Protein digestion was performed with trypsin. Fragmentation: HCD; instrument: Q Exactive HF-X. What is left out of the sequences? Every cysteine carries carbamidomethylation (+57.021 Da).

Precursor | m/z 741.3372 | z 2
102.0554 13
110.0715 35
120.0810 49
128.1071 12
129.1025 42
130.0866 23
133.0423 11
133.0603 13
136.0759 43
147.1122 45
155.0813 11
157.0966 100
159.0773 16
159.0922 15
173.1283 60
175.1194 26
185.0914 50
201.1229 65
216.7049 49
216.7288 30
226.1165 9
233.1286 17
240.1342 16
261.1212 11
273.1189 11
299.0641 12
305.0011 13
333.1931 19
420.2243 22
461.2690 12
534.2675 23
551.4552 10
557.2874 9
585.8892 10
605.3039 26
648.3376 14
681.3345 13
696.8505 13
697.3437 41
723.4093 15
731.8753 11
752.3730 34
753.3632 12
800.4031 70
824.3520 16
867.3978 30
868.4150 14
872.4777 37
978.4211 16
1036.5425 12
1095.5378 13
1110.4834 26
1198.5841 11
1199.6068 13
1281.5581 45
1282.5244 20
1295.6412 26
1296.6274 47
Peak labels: 147.1122 (y1 +K), 333.1931 (y2 +W), 420.2243 (y3 +S), 534.2675 (y4 +N), 605.3039 (y5 +A), 752.3730 (y6 +F), 867.3978 (y7 +D), 1110.4834 (y9 +DQ), 1281.5581 (y11 +GN), 201.1229 (b2 +VT), 129.1025 (y1-H2O), 130.0866 (y1-NH3), 978.4211 (y8-NH3), 240.1342 (b3-H2O), 173.1283 (a2), 273.1189 (internal-TGN), 120.0810 (F immonium), 159.0922 (W immonium)
What it could be:
- VTGNDQDFANSWK [99%]
Elemental formula: C64H92N18O23
Calculated mass: 1480.6583 Da
Error: +1.1 ppm
Share of listed intensity explained: 38%
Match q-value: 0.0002
Neutral mass: 1480.660 Da
Stretches of unproven order: V1-T2, G3-N4, D5-Q6